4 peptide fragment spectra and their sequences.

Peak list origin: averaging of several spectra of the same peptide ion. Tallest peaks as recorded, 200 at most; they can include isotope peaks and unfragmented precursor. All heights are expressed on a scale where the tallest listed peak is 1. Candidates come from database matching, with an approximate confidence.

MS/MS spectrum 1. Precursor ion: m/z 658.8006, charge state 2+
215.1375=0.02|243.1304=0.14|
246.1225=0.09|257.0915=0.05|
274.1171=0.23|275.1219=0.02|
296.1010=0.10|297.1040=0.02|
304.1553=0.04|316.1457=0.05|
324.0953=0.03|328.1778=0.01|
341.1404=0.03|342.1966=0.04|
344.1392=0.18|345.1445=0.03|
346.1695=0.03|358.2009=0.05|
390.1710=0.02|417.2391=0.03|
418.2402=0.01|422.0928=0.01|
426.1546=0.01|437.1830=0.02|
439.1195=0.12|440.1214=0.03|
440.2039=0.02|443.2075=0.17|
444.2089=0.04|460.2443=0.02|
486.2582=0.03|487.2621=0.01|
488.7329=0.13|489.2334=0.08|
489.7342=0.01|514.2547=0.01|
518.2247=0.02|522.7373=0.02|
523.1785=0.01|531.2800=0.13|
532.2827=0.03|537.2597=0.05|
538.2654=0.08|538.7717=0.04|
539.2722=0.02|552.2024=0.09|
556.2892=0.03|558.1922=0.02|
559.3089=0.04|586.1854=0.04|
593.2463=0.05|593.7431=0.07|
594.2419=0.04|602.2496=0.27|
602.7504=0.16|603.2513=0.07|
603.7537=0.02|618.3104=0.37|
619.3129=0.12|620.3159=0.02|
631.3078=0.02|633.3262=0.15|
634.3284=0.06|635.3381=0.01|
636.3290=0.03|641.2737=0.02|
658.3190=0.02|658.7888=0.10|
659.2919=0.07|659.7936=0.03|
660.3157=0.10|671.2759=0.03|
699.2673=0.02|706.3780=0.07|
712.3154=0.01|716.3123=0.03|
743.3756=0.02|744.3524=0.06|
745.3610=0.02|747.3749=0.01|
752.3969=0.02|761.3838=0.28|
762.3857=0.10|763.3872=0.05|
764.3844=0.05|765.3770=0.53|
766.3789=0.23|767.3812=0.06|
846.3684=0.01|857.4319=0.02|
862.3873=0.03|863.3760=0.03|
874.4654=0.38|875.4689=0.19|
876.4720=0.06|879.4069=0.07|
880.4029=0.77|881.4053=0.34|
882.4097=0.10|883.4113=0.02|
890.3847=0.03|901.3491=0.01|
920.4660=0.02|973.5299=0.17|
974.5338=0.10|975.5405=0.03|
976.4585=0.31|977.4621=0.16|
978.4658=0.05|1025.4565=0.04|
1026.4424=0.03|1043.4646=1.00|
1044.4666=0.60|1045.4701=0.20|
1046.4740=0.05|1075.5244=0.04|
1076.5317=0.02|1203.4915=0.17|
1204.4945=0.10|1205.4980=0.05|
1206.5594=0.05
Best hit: LC[+57.0215]YDFSNLER - confident, 99%
Interpreted peaks: 215.1375 internal-LE-CO, 243.1304 internal-LE, 246.1225 a2, 274.1171 b2, 275.1219 b2 M+1, 296.1010 internal-C[+57.0215]Y-CO, 297.1040 internal-C[+57.0215]Y-CO M+1, 304.1553 y2, 324.0953 internal-C[+57.0215]Y, 417.2391 y3, 418.2402 y3 M+1, 426.1546 internal-YDF, 437.1830 b3, 439.1195 internal-C[+57.0215]YD, 440.1214 internal-C[+57.0215]YD M+1, 444.2089 internal-SNLE, 514.2547 y4-NH3, 531.2800 y4, 532.2827 y4 M+1, 552.2024 b4, 586.1854 internal-C[+57.0215]YDF, 593.2463 y9-H2O++, 593.7431 y9-H2O++ M+1, 594.2419 y9-H2O++ M+2, 602.2496 y9++, 602.7504 y9++ M+1, 603.2513 y9++ M+2, 603.7537 y9++ M+3, 618.3104 y5, 619.3129 y5 M+1, 620.3159 y5 M+2, 658.7888 precursor++, 659.2919 precursor++ M+1, 659.7936 precursor++ M+2, 671.2759 a5, 699.2673 b5, 765.3770 y6, 766.3789 y6 M+1, 767.3812 y6 M+2, 862.3873 y7-H2O, 863.3760 y7-NH3, 880.4029 y7, 881.4053 y7 M+1, 882.4097 y7 M+2, 883.4113 y7 M+3, 1025.4565 y8-H2O, 1026.4424 y8-NH3, 1043.4646 y8, 1044.4666 y8 M+1, 1045.4701 y8 M+2, 1046.4740 y8 M+3, 1203.4915 y9, 1204.4945 y9 M+1, 1205.4980 y9 M+2

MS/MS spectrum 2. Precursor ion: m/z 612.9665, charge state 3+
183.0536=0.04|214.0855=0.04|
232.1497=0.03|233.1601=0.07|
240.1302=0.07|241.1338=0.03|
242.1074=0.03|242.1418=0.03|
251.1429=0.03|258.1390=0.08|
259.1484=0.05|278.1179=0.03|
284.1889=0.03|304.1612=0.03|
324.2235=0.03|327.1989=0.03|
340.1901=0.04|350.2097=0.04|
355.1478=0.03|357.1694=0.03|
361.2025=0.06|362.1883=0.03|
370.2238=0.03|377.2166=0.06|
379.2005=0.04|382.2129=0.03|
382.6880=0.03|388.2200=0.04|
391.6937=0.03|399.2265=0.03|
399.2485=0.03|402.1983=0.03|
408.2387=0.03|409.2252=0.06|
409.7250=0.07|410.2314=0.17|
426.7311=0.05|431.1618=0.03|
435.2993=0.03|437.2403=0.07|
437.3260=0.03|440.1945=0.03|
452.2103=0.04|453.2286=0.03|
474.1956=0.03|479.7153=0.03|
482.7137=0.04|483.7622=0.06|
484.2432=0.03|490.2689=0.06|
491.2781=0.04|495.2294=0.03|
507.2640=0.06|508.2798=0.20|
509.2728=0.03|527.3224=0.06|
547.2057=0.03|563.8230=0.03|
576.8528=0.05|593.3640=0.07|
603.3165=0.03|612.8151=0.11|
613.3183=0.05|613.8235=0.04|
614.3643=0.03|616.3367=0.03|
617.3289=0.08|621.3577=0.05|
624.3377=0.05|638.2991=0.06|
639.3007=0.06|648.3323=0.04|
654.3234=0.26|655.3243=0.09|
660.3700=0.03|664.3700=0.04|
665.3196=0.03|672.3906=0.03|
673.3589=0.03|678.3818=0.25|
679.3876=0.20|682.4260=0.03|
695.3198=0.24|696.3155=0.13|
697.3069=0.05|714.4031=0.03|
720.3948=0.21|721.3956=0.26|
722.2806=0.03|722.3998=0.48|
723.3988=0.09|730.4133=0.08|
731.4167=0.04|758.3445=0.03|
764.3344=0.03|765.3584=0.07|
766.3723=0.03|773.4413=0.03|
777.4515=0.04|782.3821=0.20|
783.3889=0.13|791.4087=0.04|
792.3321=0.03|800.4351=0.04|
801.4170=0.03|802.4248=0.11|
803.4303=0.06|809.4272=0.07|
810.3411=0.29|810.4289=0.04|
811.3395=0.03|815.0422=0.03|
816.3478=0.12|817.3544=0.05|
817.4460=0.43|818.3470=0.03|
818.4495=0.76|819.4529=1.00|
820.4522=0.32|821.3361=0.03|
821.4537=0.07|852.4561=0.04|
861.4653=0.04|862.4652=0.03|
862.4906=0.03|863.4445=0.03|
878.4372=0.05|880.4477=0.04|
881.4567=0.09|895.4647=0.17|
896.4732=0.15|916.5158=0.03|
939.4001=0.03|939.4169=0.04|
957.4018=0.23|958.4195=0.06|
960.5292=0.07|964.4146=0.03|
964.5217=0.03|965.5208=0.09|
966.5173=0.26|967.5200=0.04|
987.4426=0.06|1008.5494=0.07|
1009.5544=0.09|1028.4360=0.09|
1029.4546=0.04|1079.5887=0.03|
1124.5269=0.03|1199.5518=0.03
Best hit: HIVSAIGMAFN[+0.9840]GWYNR - confident, 99%
Interpreted peaks: 240.1302 internal-VSA-H2O, 241.1338 internal-VSA-H2O M+1, 242.1418 internal-AIG, 251.1429 b2, 258.1390 internal-VSA, 350.2097 b3, 437.2403 b4, 452.2103 y3, 490.2689 b5-H2O, 491.2781 b5-H2O M+1, 508.2798 b5, 593.3640 a6, 621.3577 b6, 638.2991 y4, 660.3700 b7-H2O, 678.3818 b7, 679.3876 b7 M+1, 695.3198 y5, 696.3155 y5 M+1, 697.3069 y5 M+2, 791.4087 b8-H2O, 809.4272 b8, 810.3411 y6, 810.4289 b8 M+1, 811.3395 y6 M+1, 852.4561 a9, 880.4477 b9, 957.4018 y7, 958.4195 y7 M+1, 1028.4360 y8, 1029.4546 y8 M+1, 1124.5269 b11-H2O, 1199.5518 b12

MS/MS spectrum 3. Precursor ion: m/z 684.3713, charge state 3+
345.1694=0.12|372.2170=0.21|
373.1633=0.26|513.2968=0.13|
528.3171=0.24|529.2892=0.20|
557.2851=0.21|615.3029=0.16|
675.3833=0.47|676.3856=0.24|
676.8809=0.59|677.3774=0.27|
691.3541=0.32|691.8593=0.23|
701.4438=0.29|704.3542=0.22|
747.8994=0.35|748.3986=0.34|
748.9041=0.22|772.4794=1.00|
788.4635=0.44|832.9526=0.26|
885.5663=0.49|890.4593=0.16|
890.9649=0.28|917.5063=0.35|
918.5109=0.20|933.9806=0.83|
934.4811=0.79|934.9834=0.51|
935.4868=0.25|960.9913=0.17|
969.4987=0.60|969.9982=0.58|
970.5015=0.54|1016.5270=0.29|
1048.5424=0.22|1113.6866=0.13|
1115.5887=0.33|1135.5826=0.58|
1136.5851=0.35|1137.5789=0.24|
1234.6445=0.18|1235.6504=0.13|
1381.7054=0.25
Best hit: IASDGIIFVSMEIFRPQK - confident, 99%
Interpreted peaks: 372.2170 y3, 373.1633 internal-SDGI, 528.3171 y4, 529.2892 a6, 557.2851 b6, 675.3833 y5, 676.3856 y5 M+1, 691.3541 y11++, 691.8593 y11++ M+1, 747.8994 y12++, 748.3986 y12++ M+1, 748.9041 y12++ M+2, 788.4635 y6, 832.9526 y14++, 890.4593 y15++, 890.9649 y15++ M+1, 917.5063 y7, 918.5109 y7 M+1, 933.9806 y16++, 934.4811 y16++ M+1, 934.9834 y16++ M+2, 935.4868 y16++ M+3, 960.9913 y17-NH3++, 969.4987 y17++, 969.9982 y17++ M+1, 970.5015 y17++ M+2, 1048.5424 y8, 1135.5826 y9, 1136.5851 y9 M+1, 1137.5789 y9 M+2, 1234.6445 y10, 1235.6504 y10 M+1, 1381.7054 y11

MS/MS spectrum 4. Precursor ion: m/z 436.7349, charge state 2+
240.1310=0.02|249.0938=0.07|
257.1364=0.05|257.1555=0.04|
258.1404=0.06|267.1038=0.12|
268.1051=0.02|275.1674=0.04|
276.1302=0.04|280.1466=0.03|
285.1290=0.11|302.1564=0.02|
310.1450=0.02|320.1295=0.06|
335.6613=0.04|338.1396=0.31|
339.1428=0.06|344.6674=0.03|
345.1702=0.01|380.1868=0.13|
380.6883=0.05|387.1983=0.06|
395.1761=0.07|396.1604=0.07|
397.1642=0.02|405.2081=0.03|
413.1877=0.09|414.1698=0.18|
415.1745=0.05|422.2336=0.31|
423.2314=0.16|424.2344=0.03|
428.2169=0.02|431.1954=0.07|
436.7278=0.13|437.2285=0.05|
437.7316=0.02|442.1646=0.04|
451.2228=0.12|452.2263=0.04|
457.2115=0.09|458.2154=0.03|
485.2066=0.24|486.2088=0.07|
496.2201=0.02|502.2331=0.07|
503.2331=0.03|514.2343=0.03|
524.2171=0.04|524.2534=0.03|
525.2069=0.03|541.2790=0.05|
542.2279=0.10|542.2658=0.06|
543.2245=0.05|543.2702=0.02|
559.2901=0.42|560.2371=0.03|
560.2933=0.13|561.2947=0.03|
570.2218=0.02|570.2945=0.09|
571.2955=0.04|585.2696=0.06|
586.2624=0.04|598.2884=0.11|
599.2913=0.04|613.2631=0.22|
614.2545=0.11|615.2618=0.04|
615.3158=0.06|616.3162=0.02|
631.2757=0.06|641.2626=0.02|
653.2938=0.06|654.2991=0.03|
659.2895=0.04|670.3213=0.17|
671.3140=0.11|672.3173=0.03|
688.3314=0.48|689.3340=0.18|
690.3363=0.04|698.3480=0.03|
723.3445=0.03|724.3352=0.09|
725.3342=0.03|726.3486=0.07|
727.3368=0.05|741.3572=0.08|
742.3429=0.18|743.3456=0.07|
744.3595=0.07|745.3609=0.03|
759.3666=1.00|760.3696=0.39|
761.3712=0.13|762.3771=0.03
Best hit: LAEHFQK - confident, 99%
Interpreted peaks: 249.0938 internal-EH-H2O, 257.1364 internal-HF-CO, 257.1555 y2-H2O, 258.1404 y2-NH3, 267.1038 internal-EH, 268.1051 internal-EH M+1, 275.1674 y2, 276.1302 internal-FQ, 280.1466 y4++, 285.1290 internal-HF, 320.1295 internal-AEH-H2O, 335.6613 y5-H2O++, 338.1396 internal-AEH, 339.1428 internal-AEH M+1, 344.6674 y5++, 345.1702 y5++ M+1, 380.1868 y6++, 380.6883 y6++ M+1, 396.1604 internal-EHF-H2O, 397.1642 internal-EHF-H2O M+1, 405.2081 y3-NH3, 413.1877 internal-HFQ, 414.1698 internal-EHF, 415.1745 internal-EHF M+1, 422.2336 y3, 423.2314 a4, 424.2344 a4 M+1, 428.2169 precursor-NH3++, 436.7278 precursor++, 437.2285 precursor++ M+1, 437.7316 precursor++ M+2, 451.2228 b4, 452.2263 b4 M+1, 485.2066 internal-AEHF, 486.2088 internal-AEHF M+1, 541.2790 y4-H2O, 542.2279 internal-EHFQ, 542.2658 y4-NH3, 543.2245 internal-EHFQ M+1, 543.2702 y4-NH3 M+1, 559.2901 y4, 560.2933 y4 M+1, 561.2947 y4 M+2, 570.2945 a5, 571.2955 a5 M+1, 598.2884 b5, 599.2913 b5 M+1, 670.3213 y5-H2O, 671.3140 y5-H2O M+1, 672.3173 y5-H2O M+2, 688.3314 y5, 689.3340 y5 M+1, 690.3363 y5 M+2, 698.3480 a6, 726.3486 b6, 741.3572 y6-H2O, 742.3429 y6-NH3, 743.3456 y6-NH3 M+1, 759.3666 y6, 760.3696 y6 M+1, 761.3712 y6 M+2, 762.3771 y6 M+3

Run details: The biological material was derived from Zea mays. Fragmentation was carried out by CID.